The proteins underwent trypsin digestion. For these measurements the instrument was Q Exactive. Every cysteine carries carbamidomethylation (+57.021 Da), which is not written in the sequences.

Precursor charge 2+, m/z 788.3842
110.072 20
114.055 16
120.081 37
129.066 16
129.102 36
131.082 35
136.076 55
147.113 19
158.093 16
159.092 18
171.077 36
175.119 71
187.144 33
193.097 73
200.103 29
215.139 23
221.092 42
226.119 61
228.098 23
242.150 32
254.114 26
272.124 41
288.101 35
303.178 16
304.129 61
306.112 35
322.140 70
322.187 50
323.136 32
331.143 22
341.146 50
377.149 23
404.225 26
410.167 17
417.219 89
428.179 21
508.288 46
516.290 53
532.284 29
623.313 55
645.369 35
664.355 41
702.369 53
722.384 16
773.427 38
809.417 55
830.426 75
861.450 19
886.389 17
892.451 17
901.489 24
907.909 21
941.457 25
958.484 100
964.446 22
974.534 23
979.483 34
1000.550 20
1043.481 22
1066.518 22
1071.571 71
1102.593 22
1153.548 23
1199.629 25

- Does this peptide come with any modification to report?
  No modification to report.

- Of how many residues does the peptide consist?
  Number of residues: 13.

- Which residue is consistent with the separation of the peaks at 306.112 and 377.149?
  gap=71.037; residue=alanine (A); residue mass=71.037

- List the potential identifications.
  - SSMAQLQQWVNQR (0.90)

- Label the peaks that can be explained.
  158.093 y1-17; 159.092 immonium W; 175.119 y1; 288.101 b3-18; 303.178 y2; 306.112 b3; 331.143 internal MAQ; 377.149 b4; 417.219 y3; 516.290 y4; 702.369 y5; 830.426 y6; 941.457 y7-17; 958.484 y7; 1071.571 y8; 1199.629 y9

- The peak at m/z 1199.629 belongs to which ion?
  It is y9 at m/z 1199.629: the last 9 residues (QLQQWVNQR), charge 1+.

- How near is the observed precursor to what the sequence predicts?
  -5.4 ppm, based on a calculated m/z of 788.3885.

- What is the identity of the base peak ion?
  At m/z 958.484: y7, corresponding to the last 7 residues (QQWVNQR), charge 1+.